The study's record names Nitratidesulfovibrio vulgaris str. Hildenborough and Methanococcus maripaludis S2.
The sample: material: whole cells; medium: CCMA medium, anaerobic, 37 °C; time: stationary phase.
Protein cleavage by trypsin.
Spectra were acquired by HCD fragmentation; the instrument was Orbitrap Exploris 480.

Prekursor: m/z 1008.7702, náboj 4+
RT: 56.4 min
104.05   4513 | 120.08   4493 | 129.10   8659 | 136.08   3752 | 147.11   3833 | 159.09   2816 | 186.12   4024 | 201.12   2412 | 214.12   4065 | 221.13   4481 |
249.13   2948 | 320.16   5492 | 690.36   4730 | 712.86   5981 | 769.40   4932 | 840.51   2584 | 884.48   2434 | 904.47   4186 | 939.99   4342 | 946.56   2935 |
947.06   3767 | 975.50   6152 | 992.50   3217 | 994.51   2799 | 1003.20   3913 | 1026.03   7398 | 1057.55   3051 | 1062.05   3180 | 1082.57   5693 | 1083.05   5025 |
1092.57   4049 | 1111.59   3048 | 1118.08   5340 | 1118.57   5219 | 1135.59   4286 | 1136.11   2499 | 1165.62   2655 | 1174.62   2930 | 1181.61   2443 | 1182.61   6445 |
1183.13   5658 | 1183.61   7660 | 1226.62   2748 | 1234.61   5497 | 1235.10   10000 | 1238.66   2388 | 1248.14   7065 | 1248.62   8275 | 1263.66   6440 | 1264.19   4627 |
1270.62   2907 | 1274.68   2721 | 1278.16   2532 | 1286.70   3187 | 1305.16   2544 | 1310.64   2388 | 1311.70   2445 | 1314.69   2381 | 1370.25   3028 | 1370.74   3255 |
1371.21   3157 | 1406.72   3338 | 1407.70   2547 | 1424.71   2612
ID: TFALYGEKTVAENIMEALTAAGYEGKDATEWALNLIK
Estimated confidence: 90%
Mods: none | Molecular formula: C182H283N43O58S | Theoretical neutral mass: 4031.0238 Da | Precursor error: +6.9 ppm | Matched intensity: 45% | Bonds covered: 13 of 36 | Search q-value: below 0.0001 | Protein match: Methyl coenzyme M reductase, component A2 (atwA, Q6LZK7) | Protein positions: 119-155 | Protein's organism: Methanococcus maripaludis | Precursor neutral mass: 4031.052 Da
Explained peaks: 104.05 is immonium M, 120.08 is immonium F, 129.10 is y1-H2O, 136.08 is immonium Y, 147.11 is y1, 159.09 is immonium W, 186.12 is GK internal, 201.12 is TV internal, 221.13 is a2, 249.13 is b2, 320.16 is b3, 712.86 is b13(2+), 769.40 is b14(2+), 840.51 is y7-NH3, 904.47 is y16(2+), 939.99 is y17(2+), 975.50 is y18(2+), 1026.03 is y19(2+), 1082.57 is y20(2+), 1092.57 is b10-H2O, 1118.08 is y21(2+), 1181.61 is b11, 1182.61 is y22(2+), 1248.14 is y23(2+), 1407.70 is b13-NH3, 1424.71 is b13